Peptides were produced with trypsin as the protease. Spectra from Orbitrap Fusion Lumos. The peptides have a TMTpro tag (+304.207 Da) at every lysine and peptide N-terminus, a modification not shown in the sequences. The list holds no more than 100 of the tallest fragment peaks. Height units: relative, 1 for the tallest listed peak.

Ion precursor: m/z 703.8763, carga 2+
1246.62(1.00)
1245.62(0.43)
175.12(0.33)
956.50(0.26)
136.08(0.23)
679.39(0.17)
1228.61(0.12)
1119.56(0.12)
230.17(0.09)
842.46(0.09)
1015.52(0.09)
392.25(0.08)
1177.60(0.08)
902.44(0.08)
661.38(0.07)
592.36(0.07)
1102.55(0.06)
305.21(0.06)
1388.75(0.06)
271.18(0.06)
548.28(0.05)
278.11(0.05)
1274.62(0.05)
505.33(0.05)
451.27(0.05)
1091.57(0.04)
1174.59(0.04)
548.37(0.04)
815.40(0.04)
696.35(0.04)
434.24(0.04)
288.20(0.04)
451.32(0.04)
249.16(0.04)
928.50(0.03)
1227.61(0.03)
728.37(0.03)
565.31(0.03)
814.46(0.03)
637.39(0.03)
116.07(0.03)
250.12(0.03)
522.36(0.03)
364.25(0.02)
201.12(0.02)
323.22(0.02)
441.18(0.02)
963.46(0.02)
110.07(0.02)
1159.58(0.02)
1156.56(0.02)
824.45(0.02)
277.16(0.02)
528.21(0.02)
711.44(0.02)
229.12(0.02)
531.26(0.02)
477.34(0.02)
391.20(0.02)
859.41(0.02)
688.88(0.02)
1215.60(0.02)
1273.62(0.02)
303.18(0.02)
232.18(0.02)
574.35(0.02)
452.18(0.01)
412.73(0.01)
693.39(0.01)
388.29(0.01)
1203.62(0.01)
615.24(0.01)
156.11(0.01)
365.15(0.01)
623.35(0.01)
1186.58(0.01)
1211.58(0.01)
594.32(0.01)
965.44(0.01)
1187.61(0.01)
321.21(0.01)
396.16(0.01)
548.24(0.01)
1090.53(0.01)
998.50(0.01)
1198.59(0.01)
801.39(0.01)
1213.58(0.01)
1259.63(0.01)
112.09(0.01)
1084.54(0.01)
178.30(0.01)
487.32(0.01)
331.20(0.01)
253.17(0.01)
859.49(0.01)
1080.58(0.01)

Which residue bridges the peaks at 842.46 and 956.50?
Observed 114.04, residue mass 114.04, matched to asparagine (N).

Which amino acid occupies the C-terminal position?
It is arginine (R).

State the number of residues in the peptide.
It has 9 residues.

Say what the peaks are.
y1 +R	175.12
y2 +I	288.20
y3 +Y	451.27
y4 +N	565.31
y5 +Y	728.37
y6 +S	815.40
y7 +S	902.44
y8 +L	1015.52
b1 +S	392.25
b2 +L	505.33
b3 +S	592.36
b4 +S	679.39
b5 +Y	842.46
b6 +N	956.50
b7 +Y	1119.56
y2-NH3	271.18
y3-NH3	434.24
y4-NH3	548.28
y8-NH3	998.50
b2-H2O	487.32
b3-H2O	574.35
b4-H2O	661.38
b5-H2O	824.45
a1	364.25
a2	477.34
a5	814.46
a6	928.50
a7	1091.57
internal LS	201.12
internal YI-CO	249.16
internal YN-CO	250.12
internal YI	277.16
internal YN	278.11
internal SYN	365.15
internal NYI	391.20
internal YNY	441.18
internal SSYN	452.18
internal SYNY	528.21
immonium R-NH3	112.09
immonium Y	136.08
cleaved tag	305.21

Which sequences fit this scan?
SLSSYNYIR [0.90]

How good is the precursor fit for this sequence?
That is an error of -10.4 ppm, since the calculated m/z is 703.8836.

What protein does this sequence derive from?
Unconventional myosin-Id (Myo1d, Q5SYD0), residues 224 to 232.

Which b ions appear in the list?
b1, b2, b3, b4, b5, b6 and b7.

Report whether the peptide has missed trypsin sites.
The peptide contains none.